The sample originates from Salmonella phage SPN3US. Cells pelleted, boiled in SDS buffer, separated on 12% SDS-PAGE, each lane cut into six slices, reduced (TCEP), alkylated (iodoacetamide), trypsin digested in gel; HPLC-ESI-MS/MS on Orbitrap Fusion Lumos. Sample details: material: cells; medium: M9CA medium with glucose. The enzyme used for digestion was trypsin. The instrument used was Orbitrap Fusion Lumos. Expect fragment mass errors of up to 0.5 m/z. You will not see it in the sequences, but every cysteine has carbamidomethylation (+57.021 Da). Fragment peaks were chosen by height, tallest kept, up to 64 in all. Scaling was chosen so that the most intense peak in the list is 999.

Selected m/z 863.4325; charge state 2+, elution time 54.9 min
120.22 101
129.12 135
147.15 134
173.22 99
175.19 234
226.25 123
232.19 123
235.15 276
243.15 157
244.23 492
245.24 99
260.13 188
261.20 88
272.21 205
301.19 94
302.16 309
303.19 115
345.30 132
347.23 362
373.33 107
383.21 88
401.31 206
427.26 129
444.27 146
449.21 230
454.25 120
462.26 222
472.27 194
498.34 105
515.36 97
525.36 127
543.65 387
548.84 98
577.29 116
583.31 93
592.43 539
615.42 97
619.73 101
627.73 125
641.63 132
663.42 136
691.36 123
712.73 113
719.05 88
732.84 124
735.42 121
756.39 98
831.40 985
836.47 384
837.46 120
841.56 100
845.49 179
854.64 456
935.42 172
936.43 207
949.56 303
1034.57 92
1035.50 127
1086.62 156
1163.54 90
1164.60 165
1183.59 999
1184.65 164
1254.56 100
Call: TGLEAAPHLTCIDATR
Probability correct: 99%
Other candidates: -
Formula: C72H120N22O25S
Share of listed intensity explained: 52%
Bonds covered: 11 of 15
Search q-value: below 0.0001
Measured neutral mass: 1724.850 Da
Matched peaks:
120.22 101 ?
129.12 135 ?
147.15 134 ?
173.22 99 ?
175.19 234 y1
226.25 123 ?
232.19 123 ?
235.15 276 ?
243.15 157 ?
244.23 492 a3
245.24 99 ?
260.13 188 ?
261.20 88 ?
272.21 205 b3
301.19 94 ?
302.16 309 ?
303.19 115 ?
345.30 132 ?
347.23 362 y3
373.33 107 a4
383.21 88 b4-H2O
401.31 206 b4
427.26 129 ?
444.27 146 a5 or y4-H2O
449.21 230 ?
454.25 120 b5-H2O
462.26 222 y4
472.27 194 b5
498.34 105 ?
515.36 97 a6
525.36 127 b6-H2O
543.65 387 y9^2
548.84 98 ?
577.29 116 ?
583.31 93 ?
592.43 539 y10^2
615.42 97 ?
619.73 101 ?
627.73 125 ?
641.63 132 ?
663.42 136 y12^2
691.36 123 ?
712.73 113 ?
719.05 88 ?
732.84 124 ?
735.42 121 y6
756.39 98 ?
831.40 985 ?
836.47 384 y7
837.46 120 y7 M+1
841.56 100 ?
845.49 179 ?
854.64 456 p-H2O^2
935.42 172 ?
936.43 207 ?
949.56 303 y8
1034.57 92 ?
1035.50 127 ?
1086.62 156 y9
1163.54 90 ?
1164.60 165 ?
1183.59 999 y10
1184.65 164 y10 M+1
1254.56 100 y11